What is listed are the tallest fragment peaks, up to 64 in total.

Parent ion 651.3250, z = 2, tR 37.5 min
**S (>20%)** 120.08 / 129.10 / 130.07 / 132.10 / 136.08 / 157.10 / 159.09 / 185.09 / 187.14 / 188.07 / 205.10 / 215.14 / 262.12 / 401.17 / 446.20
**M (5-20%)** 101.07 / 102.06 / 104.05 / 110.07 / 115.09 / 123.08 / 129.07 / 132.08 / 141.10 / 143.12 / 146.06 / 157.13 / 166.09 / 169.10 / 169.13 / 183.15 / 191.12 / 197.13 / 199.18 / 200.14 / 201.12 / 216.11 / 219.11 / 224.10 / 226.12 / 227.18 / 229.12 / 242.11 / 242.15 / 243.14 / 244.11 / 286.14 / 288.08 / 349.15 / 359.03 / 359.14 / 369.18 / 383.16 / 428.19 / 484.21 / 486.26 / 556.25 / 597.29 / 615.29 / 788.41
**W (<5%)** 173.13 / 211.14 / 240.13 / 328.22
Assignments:
205.10	y1+
262.12	y2+
349.15	y3+
446.20	y4+
215.14	b2+
328.22	b3+
615.29	b6+
244.11	y2-H2O+
428.19	y4-H2O+
556.25	y5-H2O+
197.13	b2-H2O+
597.29	b6-H2O+
187.14	a2+
224.10	internal PSG-H2O
242.11	internal PSG
286.14	internal LDG
288.08	internal DGD
401.17	internal LDGD
101.07	immonium Q
159.09	immonium W
Candidates:
1) TILDGDLQPSGW	99%
Molecular formula: C58H88N14O20 | Monoisotopic mass: 1300.6299 Da | Intensity explained: 43% | From protein: Uncharacterized protein (NITMOv2_1429, A0A0K2GA59) | Organism: Nitrospira moscoviensis | Residues whose order the peaks leave open: T1-I2, D4-D6, L7-Q8

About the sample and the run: The origin of the sample is Nitrospira moscoviensis. The sample: strain: M-1; genome: NZ_CP011801.1; material: cells; medium: NOB mineral salts medium with nitrite; setting: membrane bioreactor, steady state; extract: membrane protein fraction (DDM solubilised). The proteins underwent chymotrypsin digestion. Spectra were acquired on Q Exactive.